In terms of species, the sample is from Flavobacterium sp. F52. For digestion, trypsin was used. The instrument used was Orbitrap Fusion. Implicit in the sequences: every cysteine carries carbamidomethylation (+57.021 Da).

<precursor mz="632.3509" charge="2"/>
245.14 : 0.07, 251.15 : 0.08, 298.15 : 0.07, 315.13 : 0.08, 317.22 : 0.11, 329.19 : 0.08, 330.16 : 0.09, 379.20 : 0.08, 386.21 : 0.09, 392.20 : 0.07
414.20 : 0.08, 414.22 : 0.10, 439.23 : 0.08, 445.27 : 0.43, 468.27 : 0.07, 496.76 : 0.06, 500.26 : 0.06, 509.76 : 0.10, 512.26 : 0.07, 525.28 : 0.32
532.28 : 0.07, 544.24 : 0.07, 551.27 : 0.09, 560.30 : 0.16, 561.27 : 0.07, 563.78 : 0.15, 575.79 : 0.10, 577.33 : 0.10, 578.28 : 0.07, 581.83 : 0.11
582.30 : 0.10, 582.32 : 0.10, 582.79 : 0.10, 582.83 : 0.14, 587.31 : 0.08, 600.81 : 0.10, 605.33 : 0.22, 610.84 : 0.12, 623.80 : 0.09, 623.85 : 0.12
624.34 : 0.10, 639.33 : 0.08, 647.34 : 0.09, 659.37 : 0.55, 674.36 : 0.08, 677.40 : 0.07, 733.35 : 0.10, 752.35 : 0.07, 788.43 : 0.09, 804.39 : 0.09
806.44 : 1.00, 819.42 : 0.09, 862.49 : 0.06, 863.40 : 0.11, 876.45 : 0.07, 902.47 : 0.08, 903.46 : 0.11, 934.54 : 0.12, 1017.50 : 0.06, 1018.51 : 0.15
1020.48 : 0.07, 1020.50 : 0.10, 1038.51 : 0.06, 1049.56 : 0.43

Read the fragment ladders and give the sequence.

At charge 2+, a precursor m/z of 632.3509 gives a neutral mass of 1262.687 Da.

y ions in order from the C-terminus, measured from water plus a proton (19.018):
y? 317.22: +298.20 = an open gap
y? 445.27: +128.05 = a gap (could be Q, or A + G, in either order)
y? 560.30: +115.03 = D
y? 659.37: +99.07 = V
y? 806.44: +147.07 = F
y? 934.54: +128.10 = K
y? 1049.56: +115.02 = D
Final y -> MH+: 214.13 = a gap (could be L/I + T, in either order)

b-ion series, N-terminus onward, starting at 1.007 (a proton):
b? 330.16: +329.15 = an open gap
b? 605.33: +275.17 = a gap (could be F + K, in either order)
b? 819.42: +214.09 = a gap (could be D + V, in either order)
b? 876.45: +57.03 = G
b? 1018.51: +142.06 = tentatively A + A
Interval from the last b ion to the full peptide (MH+ less H2O): 227.17 = a gap (could be K + V, in either order)

Joining the ladders at b 876.45 and y 317.22: 71.03 = A
Joining the ladders at b 1018.51 and y 317.22: 71.03 = A

Combined: (214.13 Da)DKFVDGAA(227.17 Da). These steps give only the mass of each gap.

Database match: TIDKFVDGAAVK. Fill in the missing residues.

TI accounts for the 214.13 gap (calc. 214.132).
VK accounts for the 227.17 gap (calc. 227.163).
The peptide's calculated mass is 1262.687 Da.

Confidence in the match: almost certain, 99%
Peak labels: y3+ = 317.22 | y5+ = 445.27 | y6+ = 560.30 | y7+ = 659.37 | y8+ = 806.44 | y9+ = 934.54 | y10+ = 1049.56 | y10++ = 525.28 | y11++ = 581.83 | b3+ = 330.16 | b5+ = 605.33 | b7+ = 819.42 | b8+ = 876.45 | b10+ = 1018.51 | b10++ = 509.76 | y8-H2O+ = 788.43 | b5-H2O+ = 587.31 | a5+ = 577.33